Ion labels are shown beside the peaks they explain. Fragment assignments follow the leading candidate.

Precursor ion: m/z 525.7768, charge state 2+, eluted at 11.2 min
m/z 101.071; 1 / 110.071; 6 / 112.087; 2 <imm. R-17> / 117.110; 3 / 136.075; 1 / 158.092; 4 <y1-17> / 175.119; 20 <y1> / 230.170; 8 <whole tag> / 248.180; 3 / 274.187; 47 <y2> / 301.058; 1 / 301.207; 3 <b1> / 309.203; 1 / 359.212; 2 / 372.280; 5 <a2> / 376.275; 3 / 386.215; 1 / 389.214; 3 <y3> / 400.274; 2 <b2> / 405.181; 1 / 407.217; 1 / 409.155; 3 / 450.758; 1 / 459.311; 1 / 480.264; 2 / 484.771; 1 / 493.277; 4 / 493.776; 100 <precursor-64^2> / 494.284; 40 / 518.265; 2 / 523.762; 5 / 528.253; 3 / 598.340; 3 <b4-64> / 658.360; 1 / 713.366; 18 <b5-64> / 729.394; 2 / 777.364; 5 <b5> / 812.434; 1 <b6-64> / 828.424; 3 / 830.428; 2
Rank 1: [TMT6plex]-AVM[Oxidation]DDVR
Certainty: 99%
Monoisotopic mass: 1049.5378 Da
Precursor error: +1.2 ppm
Share of listed intensity explained: 70%
Backbone bonds with an ion: 5 of 6
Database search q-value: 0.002
Neutral mass: 1049.539 Da
Residues whose order the peaks leave open: M3-D4

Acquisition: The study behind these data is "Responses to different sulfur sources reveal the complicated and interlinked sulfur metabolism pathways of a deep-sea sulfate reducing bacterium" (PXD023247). Organism of origin: Oceanidesulfovibrio marinus. Digestion: trypsin. The spectra come from Q Exactive Plus, and fragmentation was by HCD.